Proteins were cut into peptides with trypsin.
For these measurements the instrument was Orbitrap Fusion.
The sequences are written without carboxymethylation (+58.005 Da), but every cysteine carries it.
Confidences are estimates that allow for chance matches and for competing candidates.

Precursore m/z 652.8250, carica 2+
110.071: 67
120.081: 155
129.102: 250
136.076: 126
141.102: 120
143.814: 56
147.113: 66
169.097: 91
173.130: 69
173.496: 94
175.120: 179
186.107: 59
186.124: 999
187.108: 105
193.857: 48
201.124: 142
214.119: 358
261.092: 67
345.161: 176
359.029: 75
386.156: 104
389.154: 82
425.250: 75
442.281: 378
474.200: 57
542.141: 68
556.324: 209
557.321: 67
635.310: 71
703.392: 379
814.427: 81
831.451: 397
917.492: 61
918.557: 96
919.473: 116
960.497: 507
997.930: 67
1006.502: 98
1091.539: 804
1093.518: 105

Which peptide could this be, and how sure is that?
NVMEQFNPGLR 99%

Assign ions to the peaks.
186.12 (a2), 1091.54 (y9), 960.50 (y8), 831.45 (y7), 703.39 (y6), 442.28 (y4), 214.12 (b2), 556.32 (y5), 175.12 (y1), 345.16 (b3), 120.08 (imm(F)), 389.15 (int MEQ), 814.43 (y7-NH3), 425.25 (y4-NH3), 261.09 (int ME), 474.20 (b4)